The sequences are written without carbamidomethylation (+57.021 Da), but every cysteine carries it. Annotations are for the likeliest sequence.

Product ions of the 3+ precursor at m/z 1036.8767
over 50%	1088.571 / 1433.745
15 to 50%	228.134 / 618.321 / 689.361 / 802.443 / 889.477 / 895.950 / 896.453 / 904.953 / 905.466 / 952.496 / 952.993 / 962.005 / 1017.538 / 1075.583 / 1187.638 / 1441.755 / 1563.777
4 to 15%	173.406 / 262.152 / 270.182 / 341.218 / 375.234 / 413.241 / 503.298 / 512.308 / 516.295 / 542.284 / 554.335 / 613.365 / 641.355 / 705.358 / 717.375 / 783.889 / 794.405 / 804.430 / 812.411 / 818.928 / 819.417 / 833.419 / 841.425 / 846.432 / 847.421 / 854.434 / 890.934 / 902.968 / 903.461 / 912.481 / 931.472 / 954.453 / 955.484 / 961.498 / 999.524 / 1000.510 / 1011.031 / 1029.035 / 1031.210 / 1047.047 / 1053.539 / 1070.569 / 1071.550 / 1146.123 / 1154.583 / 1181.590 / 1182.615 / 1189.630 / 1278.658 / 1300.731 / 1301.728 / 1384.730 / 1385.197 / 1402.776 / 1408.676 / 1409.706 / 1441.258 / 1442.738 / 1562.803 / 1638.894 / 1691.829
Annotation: 262.152 = y2, 375.234 = y3, 503.298 = y4, 618.321 = y5, 689.361 = y6, 802.443 = y7, 889.477 = y8, 1017.538 = y9, 1088.571 = y10, 1187.638 = y11, 1300.731 = y12, 1384.730 = y25(2+), 1441.258 = y26(2+), 228.134 = b2, 341.218 = b3, 554.335 = b5, 812.411 = b7, 1182.615 = b10, 818.928 = b14(2+), 854.434 = b15(2+), 904.953 = b16(2+), 961.498 = b17(2+), 1011.031 = b18(2+), 999.524 = y9-H2O, 1000.510 = y9-NH3, 1070.569 = y10-H2O, 1071.550 = y10-NH3, 955.484 = y18-NH3(2+), 895.950 = b16-H2O(2+), 896.453 = b16-NH3(2+), 952.496 = b17-H2O(2+), 952.993 = b17-NH3(2+), 1031.210 = precursor-NH3(3+), 962.005 = b17(2+) iso1, 1441.755 = y26(2+) iso1
Best match: VQLNVEEVRN[Deamidated]PELDATLVAQSIADQISR (fair); VQLNVEEVR[Deamidated]NPELDATLVAQSIADQISR (speculative)
Source protein: Small ribosomal subunit protein uS3 (rpsC, A0A0D8FWT4)
Organism: Ferrimicrobium acidiphilum
Observed mass: 3107.608 Da

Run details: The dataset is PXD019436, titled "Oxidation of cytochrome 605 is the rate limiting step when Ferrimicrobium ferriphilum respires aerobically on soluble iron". The biological source of the sample is Ferrimicrobium acidiphilum DSM 19497. Sample details: strain: DSM 19497; material: cells. Protein cleavage by trypsin. Instrument: Orbitrap Fusion, HCD.